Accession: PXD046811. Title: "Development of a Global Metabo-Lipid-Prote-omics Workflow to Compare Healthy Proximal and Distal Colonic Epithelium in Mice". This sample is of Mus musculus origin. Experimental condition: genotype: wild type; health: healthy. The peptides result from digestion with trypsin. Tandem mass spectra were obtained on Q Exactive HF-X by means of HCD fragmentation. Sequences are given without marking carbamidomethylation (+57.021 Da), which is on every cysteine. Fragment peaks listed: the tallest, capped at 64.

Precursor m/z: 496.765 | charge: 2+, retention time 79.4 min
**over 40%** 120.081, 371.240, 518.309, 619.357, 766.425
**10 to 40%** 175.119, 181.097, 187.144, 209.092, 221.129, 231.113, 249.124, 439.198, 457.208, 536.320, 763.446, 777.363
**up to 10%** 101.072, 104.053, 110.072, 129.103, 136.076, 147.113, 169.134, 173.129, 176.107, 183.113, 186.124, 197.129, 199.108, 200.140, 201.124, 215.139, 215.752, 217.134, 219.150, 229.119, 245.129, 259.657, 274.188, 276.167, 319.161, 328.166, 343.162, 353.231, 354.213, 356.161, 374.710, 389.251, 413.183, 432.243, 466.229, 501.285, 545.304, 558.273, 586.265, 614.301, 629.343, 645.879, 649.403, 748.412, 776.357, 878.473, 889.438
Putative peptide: EPFTFPVR (firm, 99%)
Modified residues: none
Monoisotopic mass: 991.5127 Da
Bond coverage: 7 of 7
Measured neutral mass: 991.515 Da
Residues whose order the peaks leave open: none
Marked peaks: 175.119 is y1; 274.188 is y2; 371.240 is y3; 518.309 is y4; 259.657 is y4^2; 619.357 is y5; 766.425 is y6; 432.243 is y7^2; 353.231 is y3-H2O; 354.213 is y3-NH3; 501.285 is y4-NH3; 748.412 is y6-H2O; 374.710 is y6-H2O^2; 209.092 is b2-H2O; 356.161 is b3-H2O; 457.208 is b4-H2O; 199.108 is a2; 169.134 is int. PV-CO; 197.129 is int. PV; 217.134 is int. PF-CO; 221.129 is int. FT-CO; 231.113 is int. FT-H2O; 245.129 is int. PF; 249.124 is int. FT; 120.081 is Imm-F